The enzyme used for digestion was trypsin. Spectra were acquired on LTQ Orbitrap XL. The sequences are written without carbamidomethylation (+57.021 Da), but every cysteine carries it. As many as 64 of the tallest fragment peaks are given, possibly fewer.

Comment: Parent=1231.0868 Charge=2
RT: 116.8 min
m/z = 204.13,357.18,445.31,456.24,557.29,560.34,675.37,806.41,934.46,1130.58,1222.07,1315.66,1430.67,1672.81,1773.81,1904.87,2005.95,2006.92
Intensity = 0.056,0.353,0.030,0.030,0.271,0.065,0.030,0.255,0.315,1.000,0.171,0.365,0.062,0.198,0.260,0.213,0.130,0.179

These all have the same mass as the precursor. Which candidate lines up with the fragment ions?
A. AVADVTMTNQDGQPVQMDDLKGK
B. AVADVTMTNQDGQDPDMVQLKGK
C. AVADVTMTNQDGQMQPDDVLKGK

A (AVADVTMTNQDGQPVQMDDLKGK).

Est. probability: 99%
Fragment assignments: y2 (204.13), b4 (357.18), y4 (445.31), b5 (456.24), b6 (557.29), y5 (560.34), y6 (675.37), y7 (806.41), y8 (934.46), y10 (1130.58), prec-H2O++ (1222.07), y12 (1315.66), y13 (1430.67), y15 (1672.81), y16 (1773.81), y17 (1904.87), y18 (2005.95)